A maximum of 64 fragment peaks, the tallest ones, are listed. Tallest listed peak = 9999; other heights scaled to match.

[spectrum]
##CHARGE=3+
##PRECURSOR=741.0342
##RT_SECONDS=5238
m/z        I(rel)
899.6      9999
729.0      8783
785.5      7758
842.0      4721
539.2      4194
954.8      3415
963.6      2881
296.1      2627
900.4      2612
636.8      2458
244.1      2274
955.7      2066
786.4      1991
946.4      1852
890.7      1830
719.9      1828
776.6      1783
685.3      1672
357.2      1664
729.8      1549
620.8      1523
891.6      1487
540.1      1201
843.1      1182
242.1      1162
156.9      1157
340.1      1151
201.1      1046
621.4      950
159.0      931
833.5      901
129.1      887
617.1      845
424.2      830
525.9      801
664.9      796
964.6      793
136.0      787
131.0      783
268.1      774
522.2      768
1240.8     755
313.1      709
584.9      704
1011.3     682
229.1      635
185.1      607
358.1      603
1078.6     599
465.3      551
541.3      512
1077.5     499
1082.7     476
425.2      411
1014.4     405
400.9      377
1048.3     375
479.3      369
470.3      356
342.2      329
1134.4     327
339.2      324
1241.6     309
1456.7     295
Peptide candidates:
1. (-17.03)-QALQDLLSEYMNNTGRKEK - confident, 99%
Elemental formula: C94H153N27O33S
Calculated mass: 2220.0845 Da
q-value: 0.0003
From protein: Catenin alpha-2 (Ctnna2, Q61301)
Organism: Mus musculus
Precursor neutral mass: 2220.081 Da
Interpreted peaks:
* 617.1 = y5
* 946.4 = y8
* 1077.5 = y9
* 1240.8 = y10
* 620.8 = y10(2+)
* 685.3 = y11(2+)
* 1456.7 = y12
* 729.0 = y12(2+)
* 785.5 = y13(2+)
* 842.0 = y14(2+)
* 899.6 = y15(2+)
* 963.6 = y16(2+)
* 296.1 = b3
* 424.2 = b4
* 129.1 = y1-18
* 719.9 = y12-18(2+)
* 776.6 = y13-18(2+)
* 890.7 = y15-18(2+)
* 522.2 = b5-17
* 268.1 = a3
* 539.2 = b5 or y9(2+)
* 954.8 = y16-18(2+) or y16-17(2+)
* 136.0 = immonium Y
* 1241.6 = y10 isotope

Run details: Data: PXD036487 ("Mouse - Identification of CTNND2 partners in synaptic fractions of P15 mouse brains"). Biological source: Mus musculus. Protease: trypsin. Spectra were recorded on Orbitrap Fusion using HCD fragmentation. Fragment m/z values are accurate only to about 0.5.